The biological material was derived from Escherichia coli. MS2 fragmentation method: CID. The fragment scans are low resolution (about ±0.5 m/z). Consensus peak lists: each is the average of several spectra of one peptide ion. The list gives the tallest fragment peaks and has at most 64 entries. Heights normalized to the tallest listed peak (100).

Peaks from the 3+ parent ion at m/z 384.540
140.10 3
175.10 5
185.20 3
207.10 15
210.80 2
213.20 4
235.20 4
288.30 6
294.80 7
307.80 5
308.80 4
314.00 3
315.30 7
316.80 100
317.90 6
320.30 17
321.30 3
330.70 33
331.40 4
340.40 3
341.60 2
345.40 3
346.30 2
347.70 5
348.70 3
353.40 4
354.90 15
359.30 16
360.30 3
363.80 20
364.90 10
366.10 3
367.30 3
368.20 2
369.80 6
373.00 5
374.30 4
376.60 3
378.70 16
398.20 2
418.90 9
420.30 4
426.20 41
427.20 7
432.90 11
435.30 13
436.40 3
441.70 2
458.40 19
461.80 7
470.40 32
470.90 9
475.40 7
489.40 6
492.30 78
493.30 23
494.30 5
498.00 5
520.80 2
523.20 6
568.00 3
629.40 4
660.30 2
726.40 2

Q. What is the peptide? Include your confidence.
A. Q[Gln->pyro-Glu]TGRPHGFLR (prob. 0.99)

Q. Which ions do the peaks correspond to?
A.
175.10: y1 +R
288.30: y2 +L
435.30: y3 +F
492.30: y4 +G
629.40: y5 +H
726.40: y6 +P
363.80: y6++
470.40: y8++ +GR
213.20: b2 +Q[Gln->pyro-Glu]T
426.20: b4 +GR
523.20: b5 +P
660.30: b6 +H
330.70: b6++
359.30: b7++ +G
432.90: b8++ +F
378.70: precursor-H2O+++
427.20: b4 13C
436.40: y3 13C
493.30: y4 13C